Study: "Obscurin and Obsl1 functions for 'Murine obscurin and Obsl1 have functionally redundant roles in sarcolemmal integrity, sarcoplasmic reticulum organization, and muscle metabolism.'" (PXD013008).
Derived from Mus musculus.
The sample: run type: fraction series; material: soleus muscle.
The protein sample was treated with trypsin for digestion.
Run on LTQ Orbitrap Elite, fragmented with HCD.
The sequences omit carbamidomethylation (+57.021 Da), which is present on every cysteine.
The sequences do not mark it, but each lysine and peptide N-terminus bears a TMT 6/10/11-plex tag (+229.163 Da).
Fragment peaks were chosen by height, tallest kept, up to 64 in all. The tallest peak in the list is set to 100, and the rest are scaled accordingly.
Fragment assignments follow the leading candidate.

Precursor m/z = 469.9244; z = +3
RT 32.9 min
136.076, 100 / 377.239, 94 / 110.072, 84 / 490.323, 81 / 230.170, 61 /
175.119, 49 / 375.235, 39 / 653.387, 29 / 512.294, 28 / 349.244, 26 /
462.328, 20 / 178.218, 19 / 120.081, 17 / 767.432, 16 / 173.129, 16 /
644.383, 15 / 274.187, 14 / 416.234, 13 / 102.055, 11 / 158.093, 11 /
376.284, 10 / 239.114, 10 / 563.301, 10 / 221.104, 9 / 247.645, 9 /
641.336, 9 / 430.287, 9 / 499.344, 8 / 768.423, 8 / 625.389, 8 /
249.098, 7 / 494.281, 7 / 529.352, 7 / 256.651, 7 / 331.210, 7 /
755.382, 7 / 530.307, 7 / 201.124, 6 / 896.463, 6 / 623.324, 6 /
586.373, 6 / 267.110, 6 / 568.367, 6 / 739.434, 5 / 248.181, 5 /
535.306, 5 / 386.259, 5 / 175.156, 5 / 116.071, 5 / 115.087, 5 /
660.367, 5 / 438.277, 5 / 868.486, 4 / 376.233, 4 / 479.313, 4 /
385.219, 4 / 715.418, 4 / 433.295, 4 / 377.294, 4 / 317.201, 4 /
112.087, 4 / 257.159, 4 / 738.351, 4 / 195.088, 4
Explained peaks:
* 175.12 = y1+
* 274.19 = y2+
* 375.24 = y3+
* 512.29 = y4+
* 256.65 = y4++
* 641.34 = y5+
* 755.38 = y6+
* 377.24 = b1+
* 490.32 = b2+
* 653.39 = b3+
* 767.43 = b4+
* 896.46 = b5+
* 158.09 = y1-NH3+
* 257.16 = y2-NH3+
* 494.28 = y4-H2O+
* 247.65 = y4-H2O++
* 623.32 = y5-H2O+
* 738.35 = y6-NH3+
* 349.24 = a1+
* 462.33 = a2+
* 625.39 = a3+
* 739.43 = a4+
* 173.13 = internal TV-CO
* 201.12 = internal TV
* 221.10 = internal HT-H2O
* 239.11 = internal HT
* 249.10 = internal EH-H2O
* 267.11 = internal EH
* 102.06 = imm(E)
* 110.07 = imm(H)
* 112.09 = imm(R-NH3)
* 120.08 = imm(F)
* 136.08 = imm(Y)
* 230.17 = cleaved tag
Peptide call: FLYNEHTVR (prob. 0.99)
Mods: only the fixed ones
Elemental formula: C62[13C]4H99N16[15N]O17
Monoisotopic mass: 1406.7509 Da
Precursor error: +0.3 ppm
Explained intensity: 80%
Bond coverage: 8 of 8
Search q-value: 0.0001
Protein: Isoleucine--tRNA ligase, cytoplasmic (Iars1, Q8BU30)
Protein positions: 678-686
Protein's organism: Mus musculus